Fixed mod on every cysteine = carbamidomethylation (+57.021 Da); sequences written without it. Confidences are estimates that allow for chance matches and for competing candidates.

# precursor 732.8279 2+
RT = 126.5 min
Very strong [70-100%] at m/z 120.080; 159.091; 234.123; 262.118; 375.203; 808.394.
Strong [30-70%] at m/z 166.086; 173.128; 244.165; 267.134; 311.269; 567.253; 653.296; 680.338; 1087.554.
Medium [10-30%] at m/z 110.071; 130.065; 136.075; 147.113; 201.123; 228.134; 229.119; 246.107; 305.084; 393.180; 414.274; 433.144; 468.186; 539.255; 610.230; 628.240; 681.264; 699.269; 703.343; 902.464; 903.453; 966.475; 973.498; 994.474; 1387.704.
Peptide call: NFLYDIAGCSGTF, 0.99
PTMs: only the fixed ones
Formula: C66H93N15O21S
Calculated monoisotopic mass: 1463.6391 Da
Backbone bonds with an ion: 7 of 12
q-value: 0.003
Organism: Homo sapiens
Peak labels: imm. F = 120.08 | imm. Y = 136.08 | y1 = 166.09 | int DI-CO = 201.12 | int DI = 229.12 | a2 = 234.12 | int SGT = 246.11 | b2 = 262.12 | y2 = 267.13 | b3 = 375.20 | y4-H2O = 393.18 | y6-H2O = 610.23 | y6 = 628.24 | b5 = 653.30 | y7-H2O = 681.26 | y7 = 699.27

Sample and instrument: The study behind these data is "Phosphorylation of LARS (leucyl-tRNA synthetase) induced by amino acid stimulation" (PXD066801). Sample species: Homo sapiens. Sample conditions: strain: HEK293T; material: cells; genotype: overexpression of FLAG-tagged LARS; extract: anti-FLAG affinity purification, in-gel digest of LARS band. The protease here was trypsin. Instrument for these spectra: Orbitrap Eclipse.